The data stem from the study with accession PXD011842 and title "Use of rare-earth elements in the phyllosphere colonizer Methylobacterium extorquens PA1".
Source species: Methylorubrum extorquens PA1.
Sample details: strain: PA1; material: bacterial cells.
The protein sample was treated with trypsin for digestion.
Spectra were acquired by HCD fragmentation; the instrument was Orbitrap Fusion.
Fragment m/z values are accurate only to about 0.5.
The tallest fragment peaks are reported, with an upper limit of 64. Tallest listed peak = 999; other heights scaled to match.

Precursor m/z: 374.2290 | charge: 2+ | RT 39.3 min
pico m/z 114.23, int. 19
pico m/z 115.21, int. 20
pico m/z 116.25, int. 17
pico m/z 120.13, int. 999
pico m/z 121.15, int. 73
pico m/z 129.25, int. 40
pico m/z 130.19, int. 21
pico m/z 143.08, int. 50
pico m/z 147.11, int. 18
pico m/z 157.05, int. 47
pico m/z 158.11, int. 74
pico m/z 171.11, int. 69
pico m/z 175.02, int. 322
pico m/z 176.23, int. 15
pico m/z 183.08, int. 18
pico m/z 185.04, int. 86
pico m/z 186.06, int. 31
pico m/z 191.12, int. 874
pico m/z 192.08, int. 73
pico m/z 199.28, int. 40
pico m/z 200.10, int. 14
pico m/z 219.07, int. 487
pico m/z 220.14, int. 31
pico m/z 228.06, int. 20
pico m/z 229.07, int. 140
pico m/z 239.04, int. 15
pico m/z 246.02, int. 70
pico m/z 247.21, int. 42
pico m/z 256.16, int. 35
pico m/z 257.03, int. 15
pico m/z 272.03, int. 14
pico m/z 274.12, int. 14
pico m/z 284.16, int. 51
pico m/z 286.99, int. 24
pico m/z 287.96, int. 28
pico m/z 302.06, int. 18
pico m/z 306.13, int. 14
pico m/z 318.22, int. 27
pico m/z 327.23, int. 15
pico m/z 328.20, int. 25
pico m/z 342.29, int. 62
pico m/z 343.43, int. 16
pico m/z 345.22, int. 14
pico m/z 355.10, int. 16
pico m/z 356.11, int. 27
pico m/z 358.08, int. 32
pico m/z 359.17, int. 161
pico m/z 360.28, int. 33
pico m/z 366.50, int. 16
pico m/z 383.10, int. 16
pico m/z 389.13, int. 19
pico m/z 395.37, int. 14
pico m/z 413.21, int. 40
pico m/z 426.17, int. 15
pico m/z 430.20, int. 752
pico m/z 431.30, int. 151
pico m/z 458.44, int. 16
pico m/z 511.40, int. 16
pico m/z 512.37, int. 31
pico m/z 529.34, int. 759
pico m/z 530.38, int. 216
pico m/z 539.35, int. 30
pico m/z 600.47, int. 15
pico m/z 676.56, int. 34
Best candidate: AFVALAR [very strong, 99%]
Calculated monoisotopic mass: 746.4439 Da; Precursor mass error: -0.6 ppm; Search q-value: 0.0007; Observed mass: 746.443 Da; Order not fixed by the main ion series: A1-F2
Annotation: y(1) +R 175.02; y(2) +A 246.02; y(3) +L 359.17; y(4) +A 430.20; y(5) +V 529.34; b(2) +AF 219.07; b(3) +V 318.22; y(1)-18 157.05; y(1)-17 158.11; y(2)-17 229.07; y(4)-17 413.21; a(2) 191.12; immonium F 120.13; y(3) M+1 360.28; y(4) M+1 431.30; y(5) M+1 530.38